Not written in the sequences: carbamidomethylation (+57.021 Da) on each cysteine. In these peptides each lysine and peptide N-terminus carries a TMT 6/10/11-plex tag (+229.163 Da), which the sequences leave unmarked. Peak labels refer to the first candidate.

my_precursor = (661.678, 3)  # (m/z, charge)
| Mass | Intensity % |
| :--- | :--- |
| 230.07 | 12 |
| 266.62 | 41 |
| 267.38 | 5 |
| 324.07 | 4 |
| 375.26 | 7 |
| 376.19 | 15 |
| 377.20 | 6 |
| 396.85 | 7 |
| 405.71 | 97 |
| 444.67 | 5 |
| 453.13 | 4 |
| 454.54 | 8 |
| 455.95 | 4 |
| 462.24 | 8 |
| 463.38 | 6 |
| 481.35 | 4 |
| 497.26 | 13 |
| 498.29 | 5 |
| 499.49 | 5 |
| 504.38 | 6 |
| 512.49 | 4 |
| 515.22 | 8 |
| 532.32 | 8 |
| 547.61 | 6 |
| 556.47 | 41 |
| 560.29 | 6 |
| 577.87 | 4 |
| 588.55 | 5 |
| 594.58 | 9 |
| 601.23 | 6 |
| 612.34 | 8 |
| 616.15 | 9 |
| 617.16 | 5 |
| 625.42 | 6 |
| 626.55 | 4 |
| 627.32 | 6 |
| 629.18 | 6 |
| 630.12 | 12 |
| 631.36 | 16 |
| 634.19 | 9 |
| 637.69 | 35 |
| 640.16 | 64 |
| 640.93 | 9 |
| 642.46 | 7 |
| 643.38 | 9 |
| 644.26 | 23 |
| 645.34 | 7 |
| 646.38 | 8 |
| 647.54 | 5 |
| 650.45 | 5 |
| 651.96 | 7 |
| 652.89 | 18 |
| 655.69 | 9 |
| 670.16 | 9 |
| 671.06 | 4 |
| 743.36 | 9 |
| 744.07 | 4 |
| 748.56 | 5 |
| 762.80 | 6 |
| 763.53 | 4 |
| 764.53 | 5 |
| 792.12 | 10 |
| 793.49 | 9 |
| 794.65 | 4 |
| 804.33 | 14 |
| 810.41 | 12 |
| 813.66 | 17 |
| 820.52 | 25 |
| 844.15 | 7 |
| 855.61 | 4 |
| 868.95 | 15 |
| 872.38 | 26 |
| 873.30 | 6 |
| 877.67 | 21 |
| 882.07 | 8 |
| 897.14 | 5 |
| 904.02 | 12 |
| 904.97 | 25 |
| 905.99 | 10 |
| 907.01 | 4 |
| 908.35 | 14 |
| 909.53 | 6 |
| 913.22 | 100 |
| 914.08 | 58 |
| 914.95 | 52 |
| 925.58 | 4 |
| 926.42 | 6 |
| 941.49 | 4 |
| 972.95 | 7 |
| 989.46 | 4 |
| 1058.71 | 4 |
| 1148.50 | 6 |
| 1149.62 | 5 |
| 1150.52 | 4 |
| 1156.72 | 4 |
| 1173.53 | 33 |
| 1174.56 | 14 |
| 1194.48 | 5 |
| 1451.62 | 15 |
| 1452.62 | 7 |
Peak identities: y1 +K (376.19); y2 +R (532.32); y2²⁺ (266.62); y4 +YD (810.41); y4²⁺ (405.71); y5 +D (925.58); y7²⁺ +SV (556.47); y9²⁺ +VE (670.16); y11²⁺ +GE (763.53); y12²⁺ +G (792.12); y13²⁺ +G (820.52); b4 (515.22); b5 +E (644.26); b6 +V (743.36); b7 +E (872.38); b10 +SVD (1173.53); b12 +YD (1451.62); b13²⁺ +R (804.33); y4-NH3 (793.49); y5-NH3 (908.35); b4-H2O (497.26); b5-NH3 (627.32); prec-H2O³⁺ (655.69); b5+i (645.34); y4-NH3+i (794.65); b7+i (873.30); y5-NH3+i (909.53); b10+i (1174.56); b12+i (1452.62)
Hits:
* NGGGEVESVDYDRK, probability 99%
Molecular formula: C78[13C]8H137N21[15N]2O30
Intensity explained: 38%
Source protein: N-myc-interactor (Nmi, O35309)
Taxon: Mus musculus
Precursor neutral mass: 1982.012 Da
Order taken from the database: S8-V9, Y11-D12

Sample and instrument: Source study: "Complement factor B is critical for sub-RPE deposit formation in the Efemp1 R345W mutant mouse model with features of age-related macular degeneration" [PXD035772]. The sample was taken from Mus musculus. Digestion enzyme: trypsin. Fragmentation by CID; spectra measured on Orbitrap Fusion Lumos. Low-resolution MS/MS; allow 0.5 m/z on fragment masses.